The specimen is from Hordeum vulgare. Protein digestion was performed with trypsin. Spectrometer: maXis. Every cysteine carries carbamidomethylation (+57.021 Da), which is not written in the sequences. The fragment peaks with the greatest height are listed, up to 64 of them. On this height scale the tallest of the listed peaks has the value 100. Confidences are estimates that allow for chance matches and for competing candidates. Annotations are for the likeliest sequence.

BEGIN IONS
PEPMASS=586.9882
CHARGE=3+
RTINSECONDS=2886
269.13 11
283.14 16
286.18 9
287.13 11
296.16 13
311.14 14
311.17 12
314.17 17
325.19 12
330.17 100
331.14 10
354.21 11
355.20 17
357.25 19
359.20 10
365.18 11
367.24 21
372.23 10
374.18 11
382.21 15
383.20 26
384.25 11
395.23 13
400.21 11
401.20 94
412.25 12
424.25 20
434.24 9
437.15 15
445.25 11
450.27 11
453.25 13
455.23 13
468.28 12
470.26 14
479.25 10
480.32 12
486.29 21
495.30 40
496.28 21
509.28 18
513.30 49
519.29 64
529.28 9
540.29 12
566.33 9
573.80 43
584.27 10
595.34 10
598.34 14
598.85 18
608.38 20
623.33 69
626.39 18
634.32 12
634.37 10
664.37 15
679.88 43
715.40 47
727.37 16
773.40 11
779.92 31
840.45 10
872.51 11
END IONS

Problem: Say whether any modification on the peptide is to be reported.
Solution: No, nothing to report.

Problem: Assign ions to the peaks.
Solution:
519.29,y5+
634.32,y6+ +D
445.25,y8++ +VR
509.28,y9++ +Q
573.80,y10++ +E
623.33,y11++ +V
679.88,y12++ +I
715.40,y13++ +A
779.92,y14++ +E
330.17,b3+ +SLE
401.20,b4+ +A
773.40,y7-NH3+
383.20,b4-H2O+
496.28,b5-H2O+
595.34,b6-H2O+
296.16,internal LEA-H2O
314.17,internal LEA
470.26,internal IVEQ

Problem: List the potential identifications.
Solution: SLEAIVEQVRDGSTVR - 99%

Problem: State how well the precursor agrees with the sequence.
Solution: Theoretical m/z = 586.9830, thus error = +8.9 ppm.

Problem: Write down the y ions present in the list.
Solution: y5, y6, y8, y9, y10, y11, y12, y13 and y14.